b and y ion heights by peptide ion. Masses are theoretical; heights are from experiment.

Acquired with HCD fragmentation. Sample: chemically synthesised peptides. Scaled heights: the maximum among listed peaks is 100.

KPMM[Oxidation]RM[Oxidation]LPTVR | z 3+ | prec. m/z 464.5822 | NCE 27
175.119 [7] "y1"
226.155 [2] "b2"
236.648 [2] "y4²⁺"
274.187 [1] "y2"
330.670 [1] "b5²⁺"
375.235 [1] "y3"
404.187 [1] "b6²⁺"
444.758 [1] "y7²⁺"
460.729 [3] "b7²⁺"
472.288 [13] "y4"
509.256 [1] "b8²⁺"
518.276 [3] "y8²⁺"
583.796 [13] "y9²⁺"
585.372 [2] "y5"
609.314 [2] "b10²⁺"
632.322 [100] "y10²⁺"
732.407 [1] "y6"

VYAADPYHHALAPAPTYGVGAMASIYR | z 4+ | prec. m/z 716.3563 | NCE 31
175.119 [9] "y1"
263.139 [20] "b2"
334.176 [12] "b3"
338.182 [10] "y2"
370.692 [2] "y6²⁺"
405.213 [2] "b4"
451.266 [9] "y3"
484.255 [2] "y9²⁺"
493.246 [1] "b14³⁺"
520.240 [6] "b5"
527.741 [2] "b9²⁺"
538.298 [39] "y4"
559.279 [3] "b16³⁺"
563.259 [5] "b10²⁺"
594.298 [2] "y11²⁺"
609.336 [56] "y5"
619.801 [6] "b11²⁺"
632.641 [4] "b18³⁺"
655.320 [24] "b12²⁺"
693.348 [3] "y13²⁺"
703.846 [6] "b13²⁺"
708.350 [1] "b21³⁺"
739.365 [43] "b14²⁺"
740.376 [57] "y6"
777.393 [1] "y15²⁺"
787.891 [2] "b15²⁺"
811.413 [25] "y7"
838.415 [25] "b16²⁺"
842.414 [1] "b25³⁺"
867.429 [1] "y25³⁺"
868.435 [100] "y8"
917.415 [2] "b8"
919.947 [4] "b17²⁺"
948.457 [39] "b18²⁺"
967.503 [10] "y9"
997.992 [3] "b19²⁺"
1024.524 [19] "y10"
1026.502 [10] "b20²⁺"
1054.474 [2] "b9"
1062.021 [4] "b21²⁺"
1125.511 [3] "b10"
1187.588 [4] "y11"
1238.595 [10] "b11"
1288.635 [1] "y12"
1309.632 [20] "b12"
1477.722 [9] "b14"

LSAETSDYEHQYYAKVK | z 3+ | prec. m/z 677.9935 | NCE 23
147.113 [2] "y1"
201.123 [35] "b2"
272.160 [3] "b3"
401.203 [7] "b4"
502.251 [3] "b5"
664.835 [5] "y10²⁺"
722.349 [5] "y11²⁺"
765.865 [20] "y12²⁺"
816.389 [41] "y13²⁺"
880.910 [29] "y14²⁺"
916.429 [100] "y15²⁺"
959.945 [64] "y16²⁺"

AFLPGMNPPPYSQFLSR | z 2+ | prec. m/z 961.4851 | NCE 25
175.119 [2] "y1"
219.113 [8] "b2"
262.151 [3] "y2"
332.197 [4] "b3"
486.271 [1] "b5"
547.785 [3] "y9²⁺"
596.311 [13] "y10²⁺"
617.312 [7] "b6"
653.333 [2] "y11²⁺"
731.354 [13] "b7"
737.394 [2] "y6"
795.890 [100] "y14²⁺"
828.407 [1] "b8"
852.432 [10] "y15²⁺"
997.510 [2] "y8"
1094.563 [15] "y9"
1191.616 [59] "y10"
1305.659 [16] "y11"
1436.699 [1] "y12"
1493.721 [2] "y13"
1590.773 [7] "y14"